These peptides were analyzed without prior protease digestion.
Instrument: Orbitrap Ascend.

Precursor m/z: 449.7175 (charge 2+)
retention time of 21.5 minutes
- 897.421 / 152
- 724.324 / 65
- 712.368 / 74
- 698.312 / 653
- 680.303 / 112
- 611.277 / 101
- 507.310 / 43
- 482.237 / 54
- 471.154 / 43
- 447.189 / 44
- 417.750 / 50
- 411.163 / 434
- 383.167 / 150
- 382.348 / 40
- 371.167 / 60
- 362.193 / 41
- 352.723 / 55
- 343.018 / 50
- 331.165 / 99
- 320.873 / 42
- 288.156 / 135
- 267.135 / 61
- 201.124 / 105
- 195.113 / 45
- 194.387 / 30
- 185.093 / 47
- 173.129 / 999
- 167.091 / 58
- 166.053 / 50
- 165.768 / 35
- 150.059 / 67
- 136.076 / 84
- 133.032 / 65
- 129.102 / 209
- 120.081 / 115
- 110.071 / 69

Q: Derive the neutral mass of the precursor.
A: Computed: 897.420 Da. Method: (m/z − 1.00728) × 2.

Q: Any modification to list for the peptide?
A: Nope.

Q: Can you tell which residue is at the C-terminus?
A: It is alanine (A).

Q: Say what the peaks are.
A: 173.129 a2, 698.312 y7, 411.163 int(SEGH), 288.156 b3, 680.303 y7-H2O, 201.124 b2, 611.277 b6, 110.071 H immonium, 482.237 y5

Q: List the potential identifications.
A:
1. SLSEGHPTA	0.98

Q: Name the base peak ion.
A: m/z 173.129 is due to a2, that is, the first 2 residues (SL), charge 1+, minus CO.

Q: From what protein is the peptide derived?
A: Very long-chain specific acyl-CoA dehydrogenase, mitochondrial (ACADVL, P49748), residues 588 to 596.

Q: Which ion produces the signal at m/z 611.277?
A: m/z: 611.277 | Ion: b6 | Description: the first 6 residues (SLSEGH), charge 1+